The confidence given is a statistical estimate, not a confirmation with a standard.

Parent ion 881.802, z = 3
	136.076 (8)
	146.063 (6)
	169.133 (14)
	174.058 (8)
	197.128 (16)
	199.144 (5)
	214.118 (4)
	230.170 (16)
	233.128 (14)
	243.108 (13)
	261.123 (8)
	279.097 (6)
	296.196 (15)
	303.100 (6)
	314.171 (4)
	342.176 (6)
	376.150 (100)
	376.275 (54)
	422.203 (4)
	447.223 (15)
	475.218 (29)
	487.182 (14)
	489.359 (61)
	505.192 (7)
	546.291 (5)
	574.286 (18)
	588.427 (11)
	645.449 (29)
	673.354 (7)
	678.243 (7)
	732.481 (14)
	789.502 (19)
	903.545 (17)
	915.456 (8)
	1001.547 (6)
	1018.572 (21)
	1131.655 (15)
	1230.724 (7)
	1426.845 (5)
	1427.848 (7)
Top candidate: (+42.01)-MEPYDVVVNQPVVIDNGSGVIK(+229.16) [99%]
Elemental formula: C115[13C]4H192N27[15N]O37S
Calculated monoisotopic mass: 2642.3828 Da
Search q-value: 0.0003
Protein's organism: Drosophila melanogaster
Measured neutral mass: 2642.384 Da
Order taken from the database: P3-D5, V6-Q10, P11-V12
What each peak is:
ion	m/z
internal PYD	376.150
y2	489.359
y1	376.275
internal PYDV	475.218
y4	645.449
y8	1018.572
y6	789.502
internal PYDVV	574.286
y7	903.545
internal PV	197.128
cleaved tag	230.170
internal PVV	296.196
y9	1131.655
internal PY-28	233.128
y5	732.481
internal PV-28	169.133
internal NQ	243.108
y3	588.427
b1	174.058
Imm-Y	136.076
internal PY	261.123
internal PYDVVV	673.354
y10	1230.724
y12 iso1	1427.848
internal EPYD	505.192
b5	678.243
b2	303.100
a1	146.063
internal YD	279.097
internal VNQ	342.176
y8-17	1001.547
y12	1426.845
internal VV	199.144
internal VN	214.118
internal DVV	314.171

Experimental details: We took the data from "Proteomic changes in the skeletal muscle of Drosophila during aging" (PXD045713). The sample analysed here came from Drosophila melanogaster. Sample conditions: run type: fraction series; strain: w1118; material: thorax (skeletal muscle), male; mixed conditions: age 1 week and 8 weeks; fraction: 10. Peptides were generated by digestion with trypsin. The instrument was Orbitrap Fusion, and the fragmentation method was HCD.